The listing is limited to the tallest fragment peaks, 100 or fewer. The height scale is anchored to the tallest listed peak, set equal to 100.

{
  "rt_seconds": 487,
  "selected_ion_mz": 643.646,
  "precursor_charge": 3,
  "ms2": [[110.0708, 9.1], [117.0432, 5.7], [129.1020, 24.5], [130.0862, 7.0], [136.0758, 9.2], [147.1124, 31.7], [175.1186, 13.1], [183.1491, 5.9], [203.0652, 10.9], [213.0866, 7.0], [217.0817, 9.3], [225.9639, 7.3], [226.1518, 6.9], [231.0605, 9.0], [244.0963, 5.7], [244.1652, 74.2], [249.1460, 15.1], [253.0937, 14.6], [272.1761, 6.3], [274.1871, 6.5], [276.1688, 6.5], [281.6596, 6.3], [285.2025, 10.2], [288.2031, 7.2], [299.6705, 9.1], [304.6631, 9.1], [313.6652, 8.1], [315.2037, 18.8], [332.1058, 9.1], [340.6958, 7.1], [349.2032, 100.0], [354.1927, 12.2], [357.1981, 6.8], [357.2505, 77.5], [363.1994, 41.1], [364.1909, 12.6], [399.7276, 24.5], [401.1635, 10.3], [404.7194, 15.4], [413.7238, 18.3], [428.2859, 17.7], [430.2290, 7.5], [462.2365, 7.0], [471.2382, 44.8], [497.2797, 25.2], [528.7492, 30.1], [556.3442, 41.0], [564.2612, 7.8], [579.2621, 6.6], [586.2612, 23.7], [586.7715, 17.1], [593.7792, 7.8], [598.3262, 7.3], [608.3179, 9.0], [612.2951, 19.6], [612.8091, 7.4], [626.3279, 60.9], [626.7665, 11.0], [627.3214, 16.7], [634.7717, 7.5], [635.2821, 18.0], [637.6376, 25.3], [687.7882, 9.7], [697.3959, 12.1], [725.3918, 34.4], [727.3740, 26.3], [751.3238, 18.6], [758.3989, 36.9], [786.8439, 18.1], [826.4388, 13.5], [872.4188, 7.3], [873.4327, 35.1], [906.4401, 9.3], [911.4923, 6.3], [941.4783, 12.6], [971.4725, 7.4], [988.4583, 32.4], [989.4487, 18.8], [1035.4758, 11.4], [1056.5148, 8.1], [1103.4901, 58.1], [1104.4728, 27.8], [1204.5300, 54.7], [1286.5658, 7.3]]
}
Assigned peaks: {"147.1124": "y1 +K", "357.2505": "y3 +PL", "428.2859": "y4 +A", "556.3442": "y6 +GA", "758.3989": "y8 +DS", "873.4327": "y9 +D", "988.4583": "y10 +D", "1103.4901": "y11 +D", "1204.5300": "y12 +T", "285.2025": "b2 +RK", "497.2797": "b4 +PD", "249.1460": "b4(2+)", "626.3279": "b5 +E", "313.6652": "b5(2+)", "725.3918": "b6 +V", "363.1994": "b6(2+)", "826.4388": "b7 +T", "413.7238": "b7(2+)", "941.4783": "b8 +D", "471.2382": "b8(2+)", "528.7492": "b9(2+) +D", "586.2612": "b10(2+) +D", "1286.5658": "b11 +D", "751.3238": "b14(2+) +SGA", "786.8439": "b15(2+) +A", "129.1020": "y1-H2O", "130.0862": "y1-NH3", "608.3179": "b5-H2O", "304.6631": "b5-H2O(2+)", "354.1927": "b6-H2O(2+)", "404.7194": "b7-H2O(2+)", "462.2365": "b8-H2O(2+)", "634.7717": "b11-H2O(2+)", "598.3262": "a5", "697.3959": "a6", "637.6376": "prec-H2O(3+)", "203.0652": "int DS", "213.0866": "int PD", "217.0817": "int TD", "231.0605": "int DD", "332.1058": "int TDD"}
Possible peptides:
* RKPDEVTDDDDSGAAPLK	secure, 98%
PTMs: none | Backbone bonds with an ion: 13 of 17 | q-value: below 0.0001 | Taxon: Scophthalmus maximus | Precursor neutral mass: 1927.916 Da

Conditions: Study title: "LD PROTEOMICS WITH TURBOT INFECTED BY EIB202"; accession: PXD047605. The biological material was derived from Scophthalmus maximus. Sample details: material: liver lipid droplets; time: 48 hours post-injection; treatment: PBS injection (control). Proteolysis: trypsin. The measurements used Q Exactive HF as the mass spectrometer and HCD for fragmentation.